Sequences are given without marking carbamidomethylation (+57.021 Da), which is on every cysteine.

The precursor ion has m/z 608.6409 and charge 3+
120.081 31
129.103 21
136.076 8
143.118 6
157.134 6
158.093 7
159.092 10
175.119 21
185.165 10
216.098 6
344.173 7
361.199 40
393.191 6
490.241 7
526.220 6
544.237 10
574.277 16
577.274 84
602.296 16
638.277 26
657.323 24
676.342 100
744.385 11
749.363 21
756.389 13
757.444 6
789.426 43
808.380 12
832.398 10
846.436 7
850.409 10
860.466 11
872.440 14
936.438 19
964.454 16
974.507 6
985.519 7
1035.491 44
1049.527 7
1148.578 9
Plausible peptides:
#1 KWSEAFTNALVSEWR, 0.99
Modifications: none
Chemical formula: C84H122N22O24
Protein: C2 domain-containing protein (Tb11.02.1980, Q385X5)
Protein's organism: Trypanosoma brucei
Neutral mass: 1822.901 Da
Order not shown by the fragments: K1-W2, S3-A5
Fragment annotation:
y1: 175.119
y2: 361.199
y3: 490.241
y4: 577.274
y5: 676.342
y6: 789.426
y7: 860.466
y8: 974.507
b2^2: 158.093
b5: 602.296
b6: 749.363
b7: 850.409
b8: 964.454
b9: 1035.491
b10: 1148.578
y2-NH3: 344.173
b7-H2O: 832.398
int(TN): 216.098
imm. F: 120.081
imm. W: 159.092

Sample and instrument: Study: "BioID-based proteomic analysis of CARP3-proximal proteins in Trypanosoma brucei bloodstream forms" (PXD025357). In terms of species, the sample is from Trypanosoma brucei. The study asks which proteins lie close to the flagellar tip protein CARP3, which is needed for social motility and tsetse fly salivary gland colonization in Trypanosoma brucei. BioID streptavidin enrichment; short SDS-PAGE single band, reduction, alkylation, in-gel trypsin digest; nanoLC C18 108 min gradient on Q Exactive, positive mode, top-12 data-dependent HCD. Sample details: material: cells; time: bloodstream form. The protease used was trypsin. Instrument for these spectra: Q Exactive. Processing: isotope clusters collapsed and converted to charge 1; other peaks left as measured.